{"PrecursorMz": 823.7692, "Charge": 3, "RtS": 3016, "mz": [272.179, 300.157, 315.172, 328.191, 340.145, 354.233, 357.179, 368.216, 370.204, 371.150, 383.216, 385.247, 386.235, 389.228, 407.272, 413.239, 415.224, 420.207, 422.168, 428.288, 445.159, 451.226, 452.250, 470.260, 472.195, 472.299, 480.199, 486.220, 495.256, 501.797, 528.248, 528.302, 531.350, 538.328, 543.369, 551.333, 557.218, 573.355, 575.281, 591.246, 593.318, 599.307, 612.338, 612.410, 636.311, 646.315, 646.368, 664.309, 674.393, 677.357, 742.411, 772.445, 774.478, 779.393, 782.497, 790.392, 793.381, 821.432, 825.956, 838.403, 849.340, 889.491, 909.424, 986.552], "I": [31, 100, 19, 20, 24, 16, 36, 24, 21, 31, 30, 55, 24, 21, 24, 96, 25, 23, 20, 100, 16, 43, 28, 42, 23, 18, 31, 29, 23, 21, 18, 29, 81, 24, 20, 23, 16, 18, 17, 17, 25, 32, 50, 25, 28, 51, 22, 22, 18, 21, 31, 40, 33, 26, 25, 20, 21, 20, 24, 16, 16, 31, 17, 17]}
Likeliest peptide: IGELGEGHNQFWVLDKDGLITK (near certain, 99%)
Theoretical neutral mass: 2468.2700 Da | Mass error: +6.4 ppm | Cleavages seen: 11 of 21 | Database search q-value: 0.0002 | Precursor neutral mass: 2468.286 Da | Order not fixed by the main ion series: I1-E3, G7-H8, N9-W12, G18-K22
Peak labels: 531.350 y5+, 646.368 y6+, 774.478 y7+, 889.491 y8+, 501.797 y9++, 551.333 y10++, 300.157 b3+, 413.239 b4+, 470.260 b5+, 599.307 b6+, 793.381 b8+, 452.250 b5-H2O+, 385.247 a4+, 357.179 internal GELG

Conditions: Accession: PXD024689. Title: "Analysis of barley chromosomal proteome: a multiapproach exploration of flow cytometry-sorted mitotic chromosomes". The biological source of the sample is Hordeum vulgare. The study characterises the proteome of barley mitotic metaphase chromosomes purified by flow cytometric sorting, testing several nuclease-assisted protein extraction and peptide fractionation protocols. Enrichment of chromosomal proteins was assessed against the original root-tip homogenate and the chromosome-depleted fraction. Recorded for this sample: strain: Morex. Cleaved with trypsin. Source instrument: maXis.